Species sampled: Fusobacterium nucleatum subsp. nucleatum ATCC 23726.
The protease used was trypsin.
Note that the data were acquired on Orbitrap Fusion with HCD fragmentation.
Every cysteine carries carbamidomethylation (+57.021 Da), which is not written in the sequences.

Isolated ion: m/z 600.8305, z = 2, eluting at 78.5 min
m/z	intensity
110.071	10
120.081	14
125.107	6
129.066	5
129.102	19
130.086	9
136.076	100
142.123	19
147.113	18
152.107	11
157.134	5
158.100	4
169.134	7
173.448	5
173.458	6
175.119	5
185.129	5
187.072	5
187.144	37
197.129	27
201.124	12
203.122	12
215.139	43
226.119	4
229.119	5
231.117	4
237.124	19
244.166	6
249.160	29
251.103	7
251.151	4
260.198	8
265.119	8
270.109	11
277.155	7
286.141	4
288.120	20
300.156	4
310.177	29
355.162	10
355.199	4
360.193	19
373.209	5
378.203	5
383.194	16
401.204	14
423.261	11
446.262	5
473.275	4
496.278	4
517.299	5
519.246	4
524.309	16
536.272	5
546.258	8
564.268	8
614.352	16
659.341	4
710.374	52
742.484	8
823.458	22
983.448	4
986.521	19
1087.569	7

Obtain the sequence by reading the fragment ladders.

For the precursor at m/z 600.8305 in charge state 2+, the neutral mass is 1199.646 Da.

y series read C-terminus first; origin at water plus a proton (19.018):
y1 147.113: +128.095 = K
y2 310.177: +163.064 = Y
y3 423.261: +113.084 = L/I
y4 524.309: +101.048 = T
y(n) 710.374: +186.065 = tentatively W, or A + D, or E + G, order unknown
y(n) 823.458: +113.084 = L/I
y(n) 986.521: +163.063 = Y
y(n) 1087.569: +101.048 = T
End of the y ladder to MH+: 113.08 = L/I

The b series goes from the N-terminus, and its starting value is a proton (1.007):
b2 215.139: +214.132 = tentatively L/I + T, order unknown
b3 378.203: +163.064 = Y

Sequence with mass gaps: LTYL<gap 186.065>TLYK. L is written for L/I.

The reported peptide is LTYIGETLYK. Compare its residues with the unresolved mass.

186.065 Da is GE, whose residues add up to 186.064.
The whole peptide comes to 1199.644 Da, against 1199.646 measured.

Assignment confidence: 99%
Interpreted peaks:
y1-H2O 129.10
y1-NH3 130.09
imm Y 136.08
y1 147.11
int GE 187.07
a2 187.14
b2-H2O 197.13
b2 215.14
int TY-CO 237.12
int YI-CO 249.16
int TY 265.12
int GET-H2O 270.11
int YI 277.16
int GET 288.12
int IGE 300.16
y2 310.18
b3-H2O 360.19
b3 378.20
int IGET 401.20
y3 423.26
b4-H2O 473.28
y4 524.31
b6-H2O 659.34
y6 710.37
y7 823.46
y8 986.52
y9 1087.57